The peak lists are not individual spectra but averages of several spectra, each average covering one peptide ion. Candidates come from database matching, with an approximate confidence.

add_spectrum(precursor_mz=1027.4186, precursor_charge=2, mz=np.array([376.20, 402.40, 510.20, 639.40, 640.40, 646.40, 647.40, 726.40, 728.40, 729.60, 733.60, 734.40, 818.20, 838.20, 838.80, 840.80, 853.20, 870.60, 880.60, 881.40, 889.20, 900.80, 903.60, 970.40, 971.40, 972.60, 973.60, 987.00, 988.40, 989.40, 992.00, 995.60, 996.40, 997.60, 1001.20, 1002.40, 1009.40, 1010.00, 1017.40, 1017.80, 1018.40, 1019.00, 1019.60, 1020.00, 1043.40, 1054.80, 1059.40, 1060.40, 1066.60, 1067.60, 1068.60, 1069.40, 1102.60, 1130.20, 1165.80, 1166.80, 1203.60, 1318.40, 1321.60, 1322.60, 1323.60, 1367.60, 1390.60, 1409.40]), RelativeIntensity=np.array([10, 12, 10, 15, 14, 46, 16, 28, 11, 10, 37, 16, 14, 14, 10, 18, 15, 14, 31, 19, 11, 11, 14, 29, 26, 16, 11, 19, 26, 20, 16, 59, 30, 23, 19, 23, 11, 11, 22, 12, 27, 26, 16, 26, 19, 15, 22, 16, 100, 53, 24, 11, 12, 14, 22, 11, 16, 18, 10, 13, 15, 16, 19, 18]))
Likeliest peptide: SYEC[Carbamidomethyl]M[Oxidation]SDVADM[Oxidation]SPFLNR
Probability: 0.99
Bond coverage: 9 of 16
Matched peaks: y9 1066.60, y8 995.60, y9 isotope 1067.60, y5 646.40, y6 733.60, y7 880.60, y8 isotope 996.40, b8-18 970.40, prec-18^2+ 1018.40, b8 988.40, y10 1165.80, b9 1059.40, b8 isotope 989.40, b12-18 1390.60, y7 isotope 881.40, y12 1367.60, y5 isotope 647.40, y6 isotope 734.40, b9 isotope 1060.40, y14^2+ 838.20, y3 402.40, y10 isotope 1166.80, b7 889.20, b11 1321.60

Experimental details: Biological source: Danio rerio. Fragmentation was carried out by CID. Low-resolution MS/MS; allow 0.5 m/z on fragment masses.